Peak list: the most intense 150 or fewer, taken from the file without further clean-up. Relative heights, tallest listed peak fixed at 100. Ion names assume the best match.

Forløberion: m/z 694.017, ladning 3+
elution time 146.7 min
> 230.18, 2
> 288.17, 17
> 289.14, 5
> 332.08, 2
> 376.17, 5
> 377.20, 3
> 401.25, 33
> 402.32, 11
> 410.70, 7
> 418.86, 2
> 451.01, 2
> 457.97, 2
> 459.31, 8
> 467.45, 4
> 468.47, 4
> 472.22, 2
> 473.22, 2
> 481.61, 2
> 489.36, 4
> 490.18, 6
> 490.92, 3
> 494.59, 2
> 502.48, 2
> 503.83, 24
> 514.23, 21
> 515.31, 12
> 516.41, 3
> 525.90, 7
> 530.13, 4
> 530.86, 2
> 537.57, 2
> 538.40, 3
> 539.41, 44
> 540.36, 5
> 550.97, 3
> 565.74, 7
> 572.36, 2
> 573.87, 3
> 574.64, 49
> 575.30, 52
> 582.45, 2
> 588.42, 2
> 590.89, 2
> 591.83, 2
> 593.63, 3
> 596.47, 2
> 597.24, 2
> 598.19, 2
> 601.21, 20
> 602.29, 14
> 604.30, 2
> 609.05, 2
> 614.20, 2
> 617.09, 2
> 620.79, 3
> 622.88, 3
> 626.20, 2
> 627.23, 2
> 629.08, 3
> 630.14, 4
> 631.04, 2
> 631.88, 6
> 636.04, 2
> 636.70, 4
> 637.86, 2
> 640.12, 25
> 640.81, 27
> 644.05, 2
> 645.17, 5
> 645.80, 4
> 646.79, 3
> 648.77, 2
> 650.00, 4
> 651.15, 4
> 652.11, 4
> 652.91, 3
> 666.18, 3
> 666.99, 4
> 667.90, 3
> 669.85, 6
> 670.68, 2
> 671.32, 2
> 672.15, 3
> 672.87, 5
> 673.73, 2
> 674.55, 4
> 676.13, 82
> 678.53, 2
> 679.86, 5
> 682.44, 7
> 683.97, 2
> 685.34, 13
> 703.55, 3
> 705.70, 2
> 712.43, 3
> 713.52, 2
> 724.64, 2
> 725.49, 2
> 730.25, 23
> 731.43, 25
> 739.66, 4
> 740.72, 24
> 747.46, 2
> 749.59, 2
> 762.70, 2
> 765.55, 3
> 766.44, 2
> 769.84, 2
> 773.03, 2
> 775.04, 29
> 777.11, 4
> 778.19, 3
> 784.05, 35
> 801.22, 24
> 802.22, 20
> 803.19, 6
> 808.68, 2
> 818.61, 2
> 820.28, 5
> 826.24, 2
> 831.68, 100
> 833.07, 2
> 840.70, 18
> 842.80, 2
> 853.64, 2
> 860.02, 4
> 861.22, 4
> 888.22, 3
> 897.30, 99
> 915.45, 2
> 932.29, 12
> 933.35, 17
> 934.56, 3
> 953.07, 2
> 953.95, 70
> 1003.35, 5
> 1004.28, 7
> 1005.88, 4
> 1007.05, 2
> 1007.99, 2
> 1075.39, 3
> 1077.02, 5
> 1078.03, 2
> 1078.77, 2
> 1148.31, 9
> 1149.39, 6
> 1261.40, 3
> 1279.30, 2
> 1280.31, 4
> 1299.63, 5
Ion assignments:
288.17 y2
401.25 y3
514.23 y4
601.21 y5
730.25 y6
801.22 y7
932.29 y8
1003.35 y9
777.11 b5
503.83 b8(2+)
539.41 b9(2+)
1148.31 b10
574.64 b10(2+)
640.12 b11(2+)
676.13 b12(2+)
740.72 b13(2+)
784.05 b14(2+)
840.70 b15(2+)
953.95 b17(2+)
731.43 b13-H2O(2+)
897.30 y17(2+) or b16(2+)
402.32 y3 iso1
1149.39 b10 iso1
Suggested sequence: [+229.1629]-GPS[+79.9663]PETGAAAMAESIIIR
Certainty: 0.95
Modified residues: a TMT 6/10/11-plex tag on the N-terminus and phosphorylation on S3
Cleavages seen: 11 of 17
Organism: Mus musculus

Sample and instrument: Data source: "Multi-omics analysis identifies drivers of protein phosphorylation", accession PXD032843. Source organism: Mus musculus. Experimental condition: strain: Collaborative Cross strains (mixed in multiplex); material: liver; treatment: fasted 6 hours; extract: Fe-NTA phosphopeptide enrichment; multiplexed samples: male and female mice of 58 Collaborative Cross strains plus pooled reference. For digestion, trypsin was used. The spectra were recorded with CID fragmentation. MS2 resolution: low (0.5 m/z tolerance).